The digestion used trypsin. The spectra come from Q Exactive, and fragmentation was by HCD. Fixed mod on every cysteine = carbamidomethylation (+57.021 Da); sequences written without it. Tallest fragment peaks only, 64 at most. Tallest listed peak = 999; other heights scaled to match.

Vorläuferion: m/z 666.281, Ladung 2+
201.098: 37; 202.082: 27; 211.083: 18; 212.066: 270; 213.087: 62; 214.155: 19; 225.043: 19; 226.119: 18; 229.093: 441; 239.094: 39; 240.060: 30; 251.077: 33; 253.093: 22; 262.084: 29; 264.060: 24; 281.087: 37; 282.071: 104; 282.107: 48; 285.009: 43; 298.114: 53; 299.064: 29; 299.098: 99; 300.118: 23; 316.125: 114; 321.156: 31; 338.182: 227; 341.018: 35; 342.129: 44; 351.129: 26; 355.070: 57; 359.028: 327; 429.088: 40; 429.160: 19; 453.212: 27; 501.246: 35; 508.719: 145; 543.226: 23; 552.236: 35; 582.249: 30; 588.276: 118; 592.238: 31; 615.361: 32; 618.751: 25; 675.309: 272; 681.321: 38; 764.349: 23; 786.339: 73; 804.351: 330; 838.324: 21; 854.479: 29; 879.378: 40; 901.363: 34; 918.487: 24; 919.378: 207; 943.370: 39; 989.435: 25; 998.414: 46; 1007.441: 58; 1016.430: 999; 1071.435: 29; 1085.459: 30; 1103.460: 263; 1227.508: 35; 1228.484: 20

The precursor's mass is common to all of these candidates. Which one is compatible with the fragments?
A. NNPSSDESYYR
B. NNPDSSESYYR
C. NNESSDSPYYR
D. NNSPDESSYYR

D, peptide NNSPDESSYYR. The counts of b and y ions that match are 7 for A, 7 for B, 5 for C and 12 for D.

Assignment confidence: 99%
Assignments:
201.098 → a2
202.082 → internal NS
211.083 → b2-H2O
212.066 → b2-NH3
213.087 → internal PD
229.093 → b2
282.107 → internal SPD-H2O
298.114 → b3-H2O
299.098 → b3-NH3
300.118 → internal SPD
316.125 → b3
321.156 → y2-NH3
338.182 → y2
342.129 → internal PDE
429.160 → internal SPDE
501.246 → y3
508.719 → y8^2+
543.226 → y9-H2O^2+
552.236 → y9^2+
588.276 → y4
675.309 → y5
786.339 → y6-H2O
804.351 → y6
901.363 → y7-H2O
919.378 → y7
998.414 → y8-H2O
1016.430 → y8
1085.459 → y9-H2O
1103.460 → y9